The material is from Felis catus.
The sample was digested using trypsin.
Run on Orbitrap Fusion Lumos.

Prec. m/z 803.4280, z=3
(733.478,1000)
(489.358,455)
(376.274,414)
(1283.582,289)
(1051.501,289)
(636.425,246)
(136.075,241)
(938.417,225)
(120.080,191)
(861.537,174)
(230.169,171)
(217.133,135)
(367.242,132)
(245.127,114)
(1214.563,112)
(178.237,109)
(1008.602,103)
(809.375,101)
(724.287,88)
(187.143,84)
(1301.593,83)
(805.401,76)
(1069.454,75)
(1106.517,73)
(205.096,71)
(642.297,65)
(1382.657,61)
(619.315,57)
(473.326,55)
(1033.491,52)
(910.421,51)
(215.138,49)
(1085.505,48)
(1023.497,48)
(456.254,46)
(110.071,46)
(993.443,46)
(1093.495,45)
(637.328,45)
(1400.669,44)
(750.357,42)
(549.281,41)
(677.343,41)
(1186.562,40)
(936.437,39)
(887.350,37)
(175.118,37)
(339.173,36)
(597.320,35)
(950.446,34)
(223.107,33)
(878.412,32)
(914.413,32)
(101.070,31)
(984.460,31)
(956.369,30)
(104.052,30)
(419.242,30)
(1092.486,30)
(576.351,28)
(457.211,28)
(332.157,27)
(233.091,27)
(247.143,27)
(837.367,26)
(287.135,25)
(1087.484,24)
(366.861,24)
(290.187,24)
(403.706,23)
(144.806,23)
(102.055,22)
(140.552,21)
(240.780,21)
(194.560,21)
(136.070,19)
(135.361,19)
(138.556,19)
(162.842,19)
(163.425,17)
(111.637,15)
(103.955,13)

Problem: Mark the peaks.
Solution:
m/z 376.274: y1
m/z 489.358: y2
m/z 636.425: y3
m/z 733.478: y4
m/z 367.242: y4++
m/z 861.537: y6
m/z 1008.602: y7
m/z 215.138: b2
m/z 637.328: b6
m/z 809.375: b8
m/z 938.417: b9
m/z 1051.501: b10
m/z 1214.563: b11
m/z 1301.593: b12
m/z 1400.669: b13
m/z 619.315: b6-H2O
m/z 1033.491: b10-H2O
m/z 1283.582: b12-H2O
m/z 642.297: b12-H2O++
m/z 1382.657: b13-H2O
m/z 187.143: a2
m/z 910.421: a9
m/z 1186.562: a11
m/z 205.096: internal-FG
m/z 217.133: internal-PF-CO
m/z 245.127: internal-PF
m/z 247.143: internal-VF
m/z 102.055: Imm-E
m/z 110.071: Imm-H
m/z 120.080: Imm-F
m/z 136.075: Imm-Y
m/z 230.169: whole tag

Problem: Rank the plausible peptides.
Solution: TLIGDHGDELYSVFGAPFLK[TMT6plex] (99%)

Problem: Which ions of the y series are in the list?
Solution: y1, y2, y3, y4, y6 and y7.

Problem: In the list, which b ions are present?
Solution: b2, b6, b8, b9, b10, b11, b12 and b13.